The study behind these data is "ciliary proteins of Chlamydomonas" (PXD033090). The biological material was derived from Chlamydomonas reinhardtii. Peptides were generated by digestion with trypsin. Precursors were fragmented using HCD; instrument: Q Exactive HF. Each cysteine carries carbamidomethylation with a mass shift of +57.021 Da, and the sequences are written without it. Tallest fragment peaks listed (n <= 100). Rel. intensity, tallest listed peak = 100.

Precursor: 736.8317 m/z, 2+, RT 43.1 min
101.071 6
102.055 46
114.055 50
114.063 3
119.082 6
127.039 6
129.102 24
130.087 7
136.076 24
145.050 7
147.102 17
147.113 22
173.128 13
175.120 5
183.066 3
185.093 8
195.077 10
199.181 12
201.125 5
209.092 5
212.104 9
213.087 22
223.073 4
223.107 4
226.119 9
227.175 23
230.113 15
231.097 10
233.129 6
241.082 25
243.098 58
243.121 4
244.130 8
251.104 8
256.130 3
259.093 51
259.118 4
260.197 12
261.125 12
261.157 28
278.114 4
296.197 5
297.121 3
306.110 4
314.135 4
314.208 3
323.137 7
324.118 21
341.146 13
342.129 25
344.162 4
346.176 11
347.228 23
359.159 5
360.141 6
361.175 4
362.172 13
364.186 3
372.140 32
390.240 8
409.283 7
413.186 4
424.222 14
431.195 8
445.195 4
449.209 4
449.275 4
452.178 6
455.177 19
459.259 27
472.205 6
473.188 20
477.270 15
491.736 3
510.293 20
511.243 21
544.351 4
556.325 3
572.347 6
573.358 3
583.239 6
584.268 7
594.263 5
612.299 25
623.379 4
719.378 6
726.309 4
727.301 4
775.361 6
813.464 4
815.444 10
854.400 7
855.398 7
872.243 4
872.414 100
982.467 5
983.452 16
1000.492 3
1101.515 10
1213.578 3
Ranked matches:
  (+42.01)-AEETQPYTSYNK: confident, 99%
Precursor mass error: +1.5 ppm | Intensity explained: 66% | Bonds covered: 11 of 11 | Observed mass: 1471.649 Da
Annotated peaks:
  147.11 y1
  261.16 y2
  424.22 y3
  511.24 y4
  612.30 y5
  775.36 y6
  872.41 y7
  1101.52 y9
  114.06 b1
  243.10 b2
  372.14 b3
  473.19 b4
  129.10 y1-H2O
  130.09 y1-NH3
  244.13 y2-NH3
  854.40 y7-H2O
  855.40 y7-NH3
  982.47 y8-H2O
  983.45 y8-NH3
  491.74 y8-H2O²⁺
  455.18 b4-H2O
  583.24 b5-H2O
  445.20 a4
  212.10 int. TQ-H2O
  213.09 int. ET-H2O
  223.11 int. SY-CO
  226.12 int. QP
  230.11 int. TQ
  231.10 int. ET
  233.13 int. PY-CO
  241.08 int. EE-H2O
  251.10 int. SY
  259.09 int. EE
  261.13 int. PY
  278.11 int. YN
  341.15 int. ETQ-H2O
  342.13 int. EET-H2O
  344.16 int. PYT-H2O
  359.16 int. ETQ
  360.14 int. EET
  362.17 int. PYT
  726.31 int. PYTSYN
  101.07 Imm-Q
  102.06 Imm-E
  136.08 Imm-Y